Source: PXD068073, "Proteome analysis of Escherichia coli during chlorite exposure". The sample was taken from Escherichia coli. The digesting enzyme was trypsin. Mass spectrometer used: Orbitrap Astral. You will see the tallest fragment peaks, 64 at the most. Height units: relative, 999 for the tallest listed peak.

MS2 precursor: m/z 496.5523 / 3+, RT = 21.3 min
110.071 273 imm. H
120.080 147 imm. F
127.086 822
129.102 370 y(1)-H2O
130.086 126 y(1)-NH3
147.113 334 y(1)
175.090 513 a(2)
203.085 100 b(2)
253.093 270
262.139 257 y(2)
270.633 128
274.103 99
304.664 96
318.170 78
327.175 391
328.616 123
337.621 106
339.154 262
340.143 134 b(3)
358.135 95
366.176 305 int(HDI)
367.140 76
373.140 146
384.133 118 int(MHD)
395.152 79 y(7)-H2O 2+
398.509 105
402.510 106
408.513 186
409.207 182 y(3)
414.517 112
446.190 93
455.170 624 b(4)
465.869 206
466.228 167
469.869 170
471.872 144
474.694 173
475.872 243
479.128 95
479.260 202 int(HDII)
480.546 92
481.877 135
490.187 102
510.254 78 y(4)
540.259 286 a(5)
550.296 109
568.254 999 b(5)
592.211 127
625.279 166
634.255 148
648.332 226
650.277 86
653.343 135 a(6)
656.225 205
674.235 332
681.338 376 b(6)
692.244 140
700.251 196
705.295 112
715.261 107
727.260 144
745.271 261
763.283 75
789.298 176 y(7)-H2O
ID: AMHDIIASDTFDK and an aluminium ion in place of three protons (+23.958 Da), position not fixed by the fragments (90%)
Protein: Periplasmic chaperone Spy (spy, Q8XDZ4) | Position in protein: 86-98 | Protein's organism: Escherichia coli